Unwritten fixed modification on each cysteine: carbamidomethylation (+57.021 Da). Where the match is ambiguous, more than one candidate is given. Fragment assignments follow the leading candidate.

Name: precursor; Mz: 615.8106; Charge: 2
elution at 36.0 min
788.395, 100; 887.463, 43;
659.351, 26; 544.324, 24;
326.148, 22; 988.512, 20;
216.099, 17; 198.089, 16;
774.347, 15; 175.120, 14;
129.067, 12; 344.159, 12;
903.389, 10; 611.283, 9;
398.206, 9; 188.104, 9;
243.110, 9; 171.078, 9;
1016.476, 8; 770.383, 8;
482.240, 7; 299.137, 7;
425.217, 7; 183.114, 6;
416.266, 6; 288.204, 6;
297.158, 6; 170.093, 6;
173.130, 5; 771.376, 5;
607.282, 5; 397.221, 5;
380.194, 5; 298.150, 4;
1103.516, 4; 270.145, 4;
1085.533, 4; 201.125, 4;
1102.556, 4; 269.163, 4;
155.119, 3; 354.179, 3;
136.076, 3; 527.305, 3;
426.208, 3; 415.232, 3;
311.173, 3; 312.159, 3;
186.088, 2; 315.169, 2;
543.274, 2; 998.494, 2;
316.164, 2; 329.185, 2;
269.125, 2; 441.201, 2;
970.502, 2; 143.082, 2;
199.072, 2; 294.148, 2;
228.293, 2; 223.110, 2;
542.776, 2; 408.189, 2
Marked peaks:
- 175.120: y1 +R
- 288.204: y2 +L
- 416.266: y3 +Q
- 544.324: y4 +Q
- 659.351: y5 +D
- 788.395: y6 +E
- 887.463: y7 +V
- 988.512: y8 +T
- 1102.556: y9 +N
- 129.067: b2 +GA
- 243.110: b3 +N
- 344.159: b4 +T
- 770.383: y6-18
- 970.502: y8-18
- 1085.533: y9-17
- 542.776: y9-18^2
- 543.274: y9-17^2
- 326.148: b4-18
- 425.217: b5-18
- 316.164: a4
- 173.130: int. TV-28
- 183.114: int. TV-18
- 186.088: int. AN
- 188.104: int. NT-28
- 198.089: int. NT-18
- 201.125: int. TV
- 216.099: int. NT
- 297.158: int. NTV-18
- 315.169: int. NTV
Ranked matches:
* GANTVEDQQLR	99%
Molecular formula: C49H83N17O20 | Explained intensity: 71% | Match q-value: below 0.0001 | Species: Bombyx mori | Neutral mass: 1229.607 Da | Order not fixed by the main ion series: G1-A2

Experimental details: Taxon: Bombyx mori. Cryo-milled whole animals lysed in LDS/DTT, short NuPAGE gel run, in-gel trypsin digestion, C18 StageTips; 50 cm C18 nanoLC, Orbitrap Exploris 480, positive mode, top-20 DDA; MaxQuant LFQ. The sample: material: whole animal; time: egg, freshly laid (white); stage: egg. The protein sample was treated with trypsin for digestion. The fragmentation method was HCD, and the measurements were made on Orbitrap Exploris 480.